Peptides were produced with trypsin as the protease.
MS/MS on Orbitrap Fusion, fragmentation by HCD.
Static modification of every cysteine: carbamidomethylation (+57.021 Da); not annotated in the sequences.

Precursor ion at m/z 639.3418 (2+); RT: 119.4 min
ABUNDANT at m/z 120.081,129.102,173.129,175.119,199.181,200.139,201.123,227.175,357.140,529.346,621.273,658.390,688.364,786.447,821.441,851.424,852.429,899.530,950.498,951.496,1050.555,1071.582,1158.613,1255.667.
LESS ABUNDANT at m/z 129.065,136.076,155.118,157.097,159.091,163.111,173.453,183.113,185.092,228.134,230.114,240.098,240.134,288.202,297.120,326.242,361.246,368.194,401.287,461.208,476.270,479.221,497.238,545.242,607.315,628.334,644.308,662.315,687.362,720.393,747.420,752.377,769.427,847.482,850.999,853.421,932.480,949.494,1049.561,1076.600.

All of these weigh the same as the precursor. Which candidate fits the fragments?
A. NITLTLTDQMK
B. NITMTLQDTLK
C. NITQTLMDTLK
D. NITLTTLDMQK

Option C. b and y ion matches: 4 for A, 5 for B, 8 for C and 4 for D.

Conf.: 0.99
Annotation: 361.246 [y3+] | 476.270 [y4+] | 607.315 [y5+] | 720.393 [y6+] | 821.441 [y7+] | 949.494 [y8+] | 1050.555 [y9+] | 228.134 [b2+] | 129.102 [y1-H2O+] | 932.480 [y8-NH3+] | 200.139 [a2+] | 461.208 [internal TLMD]